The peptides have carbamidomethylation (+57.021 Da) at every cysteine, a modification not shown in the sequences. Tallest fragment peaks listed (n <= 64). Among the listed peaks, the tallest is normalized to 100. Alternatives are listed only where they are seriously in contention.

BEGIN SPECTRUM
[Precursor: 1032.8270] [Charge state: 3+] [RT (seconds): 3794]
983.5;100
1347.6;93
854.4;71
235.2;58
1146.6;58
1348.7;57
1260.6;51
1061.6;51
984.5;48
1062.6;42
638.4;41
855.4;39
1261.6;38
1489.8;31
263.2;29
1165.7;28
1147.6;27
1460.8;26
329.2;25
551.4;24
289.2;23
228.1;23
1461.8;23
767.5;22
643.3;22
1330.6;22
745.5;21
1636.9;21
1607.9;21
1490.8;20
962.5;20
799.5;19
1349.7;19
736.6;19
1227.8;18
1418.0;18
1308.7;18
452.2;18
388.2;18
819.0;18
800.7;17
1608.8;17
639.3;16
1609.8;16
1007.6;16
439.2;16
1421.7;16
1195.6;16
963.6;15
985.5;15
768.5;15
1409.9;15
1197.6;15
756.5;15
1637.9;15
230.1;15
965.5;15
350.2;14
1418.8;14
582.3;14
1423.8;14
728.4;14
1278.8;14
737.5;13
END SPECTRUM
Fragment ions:
a(2) 235.2
b(2) 263.2
y(2) 289.2
b(3) 350.2
y(3) 388.2
y(4) 551.4
y(5) 638.4
y(5) iso1 639.3
b(14)-18^2 736.6
b(14)^2 745.5
y(6) 767.5
b(15)^2 819.0
y(7) 854.4
y(7) iso1 855.4
b(9) 962.5
b(9) iso1 963.6
y(8)-18 965.5
y(8) 983.5
y(8) iso1 984.5
b(10) 1061.6
b(10) iso1 1062.6
y(9) 1146.6
y(9) iso1 1147.6
y(10) 1260.6
y(10) iso1 1261.6
y(11)-17 1330.6
y(11) 1347.6
y(11) iso1 1348.7
y(25)^2 1418.0
y(12) 1460.8
b(14) 1489.8
b(14) iso1 1490.8
y(13) 1607.9
y(13) iso1 1608.8
b(15) 1636.9
b(15) iso1 1637.9
Candidates, best first:
1. YVSFLSAGHVPTTEFLSNYESESYVNR (confidence 99%)
Modified residues: none | Chemical formula: C140H202N34O46 | Precursor error: +2.6 ppm | Explained intensity: 72% | Species: Trypanosoma brucei | Observed mass: 3095.459 Da | Stretches of unproven order: Y1-V2, F4-H9, P11-E14, N26-R27

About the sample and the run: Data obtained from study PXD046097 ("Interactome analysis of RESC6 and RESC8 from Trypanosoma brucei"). Source organism: Trypanosoma brucei. Experimental condition: strain: procyclic form 29-13; material: mitochondrial extract; extract: streptavidin pulldown of biotinylated proteins; genotype: parental (no TurboID). Peptides were produced with trypsin as the protease. Fragmentation was carried out by HCD, with Orbitrap Fusion Lumos as the instrument. Fragments were measured at unit resolution, so match them within 0.5 m/z.